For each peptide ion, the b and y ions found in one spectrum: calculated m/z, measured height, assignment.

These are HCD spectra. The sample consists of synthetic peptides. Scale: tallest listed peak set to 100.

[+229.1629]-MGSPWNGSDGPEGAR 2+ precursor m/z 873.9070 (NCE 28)
175.119 6 y1
303.178 17 y3
361.211 11 b1
418.232 5 b2
505.264 24 b3
529.273 2 y5
586.294 100 y6
701.321 2 y7
788.396 5 b5
845.375 4 y9
902.439 6 b6
959.418 6 y10
1046.493 2 b8
1145.497 2 y11
1161.520 63 b9
1218.541 3 b10
1242.550 17 y12
1329.582 2 y13
1386.603 9 y14
1444.636 6 b12
1572.695 3 b14

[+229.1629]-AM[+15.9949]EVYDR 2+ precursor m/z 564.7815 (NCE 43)
175.119 100 y1
290.146 5 y2
301.207 17 b1
448.243 3 b2
453.209 4 y3
552.278 15 y4
577.285 9 b3
676.354 4 b4
681.320 7 y5

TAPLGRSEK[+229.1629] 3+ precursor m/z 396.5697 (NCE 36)
173.092 13 b2
376.276 17 y1
403.240 52 y5++
459.782 100 y6++
505.318 4 y2
508.309 61 y7++
543.827 2 y8++
592.350 14 y3

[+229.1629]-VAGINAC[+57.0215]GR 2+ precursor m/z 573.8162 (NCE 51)
175.119 42 y1
232.140 19 y2
329.239 39 b1
392.171 8 y3
400.276 30 b2
457.297 100 b3
463.208 10 y4
570.381 30 b4
577.251 6 y5
684.424 25 b5
747.357 4 y7
818.394 8 y8

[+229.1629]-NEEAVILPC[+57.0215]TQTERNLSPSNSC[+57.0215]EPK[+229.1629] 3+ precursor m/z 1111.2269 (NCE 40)
344.213 31 b1
376.276 19 y1
425.221 3 y5++
473.256 34 b2
473.328 100 y2
602.298 64 b3
673.335 95 b4
674.342 33 y10++
762.402 6 y4
772.404 95 b5
809.414 2 y12++
849.434 6 y5
885.488 53 b6
963.477 4 y6
998.572 24 b7
1050.509 3 y7
1147.562 11 y8
1167.554 4 y18++
1234.594 5 y9
1347.678 4 y10
1461.720 3 y11

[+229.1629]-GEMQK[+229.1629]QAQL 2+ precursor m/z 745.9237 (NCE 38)
260.160 3 y2
287.192 15 b1
416.234 43 b2
459.256 2 y4
516.799 45 b5++
547.275 21 b3
580.829 98 b6++
616.347 90 b7++
675.333 29 b4
680.376 100 b8++
816.514 18 y5
944.573 10 y6
1032.591 5 b5
1075.613 19 y7
1160.650 5 b6
1204.656 11 y8
1231.687 3 b7

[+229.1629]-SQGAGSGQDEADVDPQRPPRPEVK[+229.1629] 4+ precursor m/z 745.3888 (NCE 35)
317.202 6 b1
351.223 2 y4++
376.276 8 y1
429.274 1 y5++
445.261 5 b2
475.344 2 y2
478.291 100 y10+++
502.282 6 b3
516.633 2 y11+++
526.327 17 y7++
549.656 13 y12+++
573.319 12 b4
587.998 2 y13+++
611.678 3 y14+++
630.341 11 b5
654.692 10 y15+++
701.440 10 y4
716.933 38 y10++
754.727 2 y18+++
774.394 7 b7
823.981 3 y12++
845.431 2 y22+++
902.453 4 b8
964.451 3 b17++
1017.480 14 b9
1039.047 3 y16++
1051.646 4 y7
1146.522 5 b10
1267.643 2 y22++
1331.673 6 y23++
1332.587 17 b12
1546.682 15 b14

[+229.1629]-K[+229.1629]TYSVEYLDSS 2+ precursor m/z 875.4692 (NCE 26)
193.082 4 y2
308.109 2 y3
421.193 2 y4
519.323 11 b5++
583.845 54 b6++
584.256 2 y5
587.428 3 b1
665.376 72 b7++
688.476 1 b2
721.918 43 b8++
779.432 100 b9++
822.948 25 b10++
851.539 2 b3
938.571 2 b4
1037.640 3 b5
1166.682 6 b6
1329.745 3 b7

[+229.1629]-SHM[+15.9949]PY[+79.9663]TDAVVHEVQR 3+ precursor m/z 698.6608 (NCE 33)
175.119 14 y1
227.634 2 b2++
301.152 7 b3++
303.178 4 y2
317.202 3 b1
334.677 21 y5++
384.212 12 y6++
402.246 9 y3
433.746 4 y7++
454.261 16 b2
469.264 13 y8++
471.193 12 b5++
521.717 4 b6++
526.778 2 y9++
531.289 16 y4
577.302 2 y10++
579.230 28 b7++
601.297 19 b3
614.749 37 b8++
664.283 11 b9++
668.347 37 y5
698.349 100 b4
713.817 2 b10++
747.343 15 y12++
767.416 26 y6
782.347 1 b11++
820.861 2 y13++
846.868 2 b12++
866.484 7 y7
937.521 5 y8
960.432 2 b14++
1052.548 5 y9
1153.596 5 y10
1157.454 2 b7
1228.491 2 b8
1327.559 2 b9
1426.628 2 b10
1493.678 2 y12

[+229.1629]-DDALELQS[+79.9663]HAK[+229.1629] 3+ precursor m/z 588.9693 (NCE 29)
292.690 51 y3++
345.197 9 b1
376.189 22 y4++
376.276 85 y1
440.218 6 y5++
447.313 86 y2
460.224 25 b2
496.760 24 y6++
531.261 24 b3
584.372 35 y3
644.345 36 b4
659.798 5 b9++
695.316 6 b10++
773.388 100 b5
886.472 36 b6
1014.531 17 b7